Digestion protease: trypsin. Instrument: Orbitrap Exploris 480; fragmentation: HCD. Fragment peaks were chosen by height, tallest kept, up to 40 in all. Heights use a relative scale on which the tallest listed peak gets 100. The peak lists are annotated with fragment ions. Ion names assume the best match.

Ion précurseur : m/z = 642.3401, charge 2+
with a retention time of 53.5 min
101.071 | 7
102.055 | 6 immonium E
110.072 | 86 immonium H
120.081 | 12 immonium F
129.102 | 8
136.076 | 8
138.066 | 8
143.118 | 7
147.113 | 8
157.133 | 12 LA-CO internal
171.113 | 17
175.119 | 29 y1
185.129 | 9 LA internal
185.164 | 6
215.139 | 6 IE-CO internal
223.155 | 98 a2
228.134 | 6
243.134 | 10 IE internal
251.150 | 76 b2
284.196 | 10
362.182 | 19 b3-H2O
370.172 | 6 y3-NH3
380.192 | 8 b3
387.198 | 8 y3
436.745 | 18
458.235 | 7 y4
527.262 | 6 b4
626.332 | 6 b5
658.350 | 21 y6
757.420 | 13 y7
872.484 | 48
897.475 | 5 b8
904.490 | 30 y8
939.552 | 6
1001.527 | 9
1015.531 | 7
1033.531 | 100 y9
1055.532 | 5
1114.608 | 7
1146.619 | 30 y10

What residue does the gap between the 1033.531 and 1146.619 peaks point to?
Spacing 113.088 -> leucine or isoleucine (L/I), residue mass 113.084.

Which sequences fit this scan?
HIEFVSLAPDR [0.99]
Likely interfering peptide: VALEPTDLTVAR/2 at m/z 642.86, with b2 at 171.113, b3 at 284.196, y8 at 872.484, y9 at 1001.527, y10 at 1114.608